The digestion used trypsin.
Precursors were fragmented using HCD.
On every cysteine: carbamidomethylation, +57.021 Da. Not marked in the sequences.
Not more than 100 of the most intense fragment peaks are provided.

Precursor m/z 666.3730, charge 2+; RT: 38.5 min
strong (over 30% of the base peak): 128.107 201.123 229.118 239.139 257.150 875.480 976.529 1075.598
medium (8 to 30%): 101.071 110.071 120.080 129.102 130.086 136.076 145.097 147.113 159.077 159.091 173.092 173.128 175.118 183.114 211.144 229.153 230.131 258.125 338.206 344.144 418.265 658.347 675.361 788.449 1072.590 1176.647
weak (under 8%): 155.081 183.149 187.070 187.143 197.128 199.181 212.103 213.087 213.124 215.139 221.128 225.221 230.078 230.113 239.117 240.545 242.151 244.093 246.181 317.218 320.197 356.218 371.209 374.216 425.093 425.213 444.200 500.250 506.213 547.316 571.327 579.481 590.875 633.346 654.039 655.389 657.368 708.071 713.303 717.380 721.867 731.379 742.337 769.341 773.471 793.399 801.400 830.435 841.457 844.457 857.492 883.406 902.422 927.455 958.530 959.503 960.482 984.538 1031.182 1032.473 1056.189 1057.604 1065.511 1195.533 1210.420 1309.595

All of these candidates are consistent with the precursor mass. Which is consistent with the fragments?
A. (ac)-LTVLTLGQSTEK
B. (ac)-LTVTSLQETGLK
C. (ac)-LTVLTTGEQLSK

B, peptide (ac)-LTVTSLQETGLK. Match counts for b and y ions: 6 for A, 11 for B and 6 for C.

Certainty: firm
Explained peaks: 147.113 [y1], 317.218 [y3], 418.265 [y4], 675.361 [y6], 788.449 [y7], 875.480 [y8], 976.529 [y9], 1075.598 [y10], 1176.647 [y11], 257.150 [b2], 356.218 [b3], 129.102 [y1-18], 130.086 [y1-17], 658.347 [y6-17], 959.503 [y9-17], 239.139 [b2-18], 338.206 [b3-18], 128.107 [a1], 229.153 [a2], 657.368 [p-18^2], 159.077 [internal TG], 173.128 [internal TV-28], 183.114 [internal TV-18], 201.123 [internal TV], 242.151 [internal LQ], 101.071 [imm(Q)]